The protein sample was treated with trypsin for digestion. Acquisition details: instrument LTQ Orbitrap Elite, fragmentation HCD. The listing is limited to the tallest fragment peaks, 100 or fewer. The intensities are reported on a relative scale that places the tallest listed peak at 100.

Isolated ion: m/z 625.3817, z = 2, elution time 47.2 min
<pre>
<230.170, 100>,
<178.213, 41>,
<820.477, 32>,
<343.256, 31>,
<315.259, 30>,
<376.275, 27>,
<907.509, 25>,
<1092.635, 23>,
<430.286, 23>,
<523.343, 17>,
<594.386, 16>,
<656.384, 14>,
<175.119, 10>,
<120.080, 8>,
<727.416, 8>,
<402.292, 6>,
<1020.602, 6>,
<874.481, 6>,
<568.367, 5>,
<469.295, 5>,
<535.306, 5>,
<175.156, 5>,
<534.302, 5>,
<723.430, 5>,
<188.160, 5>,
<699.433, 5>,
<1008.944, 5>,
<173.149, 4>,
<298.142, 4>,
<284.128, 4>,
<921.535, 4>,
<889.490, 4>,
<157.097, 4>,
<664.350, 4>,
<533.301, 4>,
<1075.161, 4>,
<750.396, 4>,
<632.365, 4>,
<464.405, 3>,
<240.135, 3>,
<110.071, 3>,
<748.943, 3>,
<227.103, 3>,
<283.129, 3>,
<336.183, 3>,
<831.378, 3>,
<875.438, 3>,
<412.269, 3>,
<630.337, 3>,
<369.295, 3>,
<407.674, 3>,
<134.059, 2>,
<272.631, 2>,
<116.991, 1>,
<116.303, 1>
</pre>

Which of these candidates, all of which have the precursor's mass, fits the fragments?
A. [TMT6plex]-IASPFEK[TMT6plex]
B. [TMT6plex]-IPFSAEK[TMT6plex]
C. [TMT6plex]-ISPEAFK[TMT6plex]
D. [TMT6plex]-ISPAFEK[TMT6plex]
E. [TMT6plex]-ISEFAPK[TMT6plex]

C, sequence [TMT6plex]-ISPEAFK[TMT6plex].

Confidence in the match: 0.99
Fragment ions:
120.080	Imm-F
227.103	int. PE
230.170	tag ion
298.142	int. PEA
315.259	a1
343.256	b1
376.275	y1
402.292	a2
412.269	b2-H2O
430.286	b2
523.343	y2
594.386	y3
656.384	b4
723.430	y4
727.416	b5
820.477	y5
874.481	b6
889.490	y6-H2O
907.509	y6